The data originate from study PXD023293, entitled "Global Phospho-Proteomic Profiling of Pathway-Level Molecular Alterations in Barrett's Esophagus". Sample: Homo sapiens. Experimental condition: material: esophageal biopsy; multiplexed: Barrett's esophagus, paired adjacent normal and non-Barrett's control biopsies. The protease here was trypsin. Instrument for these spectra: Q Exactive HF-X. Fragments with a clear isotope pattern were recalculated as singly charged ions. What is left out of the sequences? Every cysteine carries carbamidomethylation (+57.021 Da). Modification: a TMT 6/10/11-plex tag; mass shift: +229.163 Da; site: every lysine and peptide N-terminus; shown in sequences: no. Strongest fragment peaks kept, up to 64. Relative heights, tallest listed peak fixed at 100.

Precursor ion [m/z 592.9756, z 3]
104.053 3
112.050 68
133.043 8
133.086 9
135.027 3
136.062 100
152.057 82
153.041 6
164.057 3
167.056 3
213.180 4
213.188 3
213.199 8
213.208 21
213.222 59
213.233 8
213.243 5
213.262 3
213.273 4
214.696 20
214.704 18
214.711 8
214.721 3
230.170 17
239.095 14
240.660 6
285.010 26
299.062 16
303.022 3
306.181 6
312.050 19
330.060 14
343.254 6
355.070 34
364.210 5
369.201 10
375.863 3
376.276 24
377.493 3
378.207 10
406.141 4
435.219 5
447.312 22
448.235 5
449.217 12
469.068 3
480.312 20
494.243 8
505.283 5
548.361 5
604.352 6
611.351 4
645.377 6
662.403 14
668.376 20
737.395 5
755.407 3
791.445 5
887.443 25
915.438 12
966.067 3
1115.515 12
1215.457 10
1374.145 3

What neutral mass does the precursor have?
The value is 1775.905 Da, the product of (m/z − 1.00728) and 3.

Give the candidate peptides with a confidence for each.
IHMGSCAENTAK
Estimated confidence: secure

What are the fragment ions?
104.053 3 immonium M
112.050 68 unassigned
133.043 8 immonium C(cam)
133.086 9 unassigned
135.027 3 unassigned
136.062 100 unassigned
152.057 82 unassigned
153.041 6 unassigned
164.057 3 unassigned
167.056 3 unassigned
213.180 4 unassigned
213.188 3 unassigned
213.199 8 unassigned
213.208 21 unassigned
213.222 59 unassigned
213.233 8 unassigned
213.243 5 unassigned
213.262 3 unassigned
213.273 4 unassigned
214.696 20 unassigned
214.704 18 unassigned
214.711 8 unassigned
214.721 3 unassigned
230.170 17 whole tag
239.095 14 unassigned
240.660 6 b2 2+
285.010 26 unassigned
299.062 16 unassigned
303.022 3 unassigned
306.181 6 b3 2+
312.050 19 unassigned
330.060 14 unassigned
343.254 6 b1
355.070 34 unassigned
364.210 5 unassigned
369.201 10 b5-H2O 2+
375.863 3 unassigned
376.276 24 y1
377.493 3 unassigned
378.207 10 b5 2+
406.141 4 unassigned
435.219 5 unassigned
447.312 22 y2
448.235 5 unassigned
449.217 12 b6-H2O 2+
469.068 3 unassigned
480.312 20 b2
494.243 8 unassigned
505.283 5 unassigned
548.361 5 y3
604.352 6 unassigned
611.351 4 b3
645.377 6 y4-NH3
662.403 14 y4
668.376 20 b4
737.395 5 b5-H2O
755.407 3 b5
791.445 5 y5
887.443 25 a6
915.438 12 b6
966.067 3 unassigned
1115.515 12 b8
1215.457 10 unassigned
1374.145 3 unassigned

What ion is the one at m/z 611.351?
The ion b3 accounts for m/z 611.351: the first 3 residues (IHM), charge 1+.

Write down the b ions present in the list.
b1, b2, b3, b4, b5, b6 and b8.

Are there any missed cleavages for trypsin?
No missed cleavages.

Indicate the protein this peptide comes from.
Acetyl-CoA acetyltransferase, mitochondrial (ACAT1, P24752), residues 191 to 202.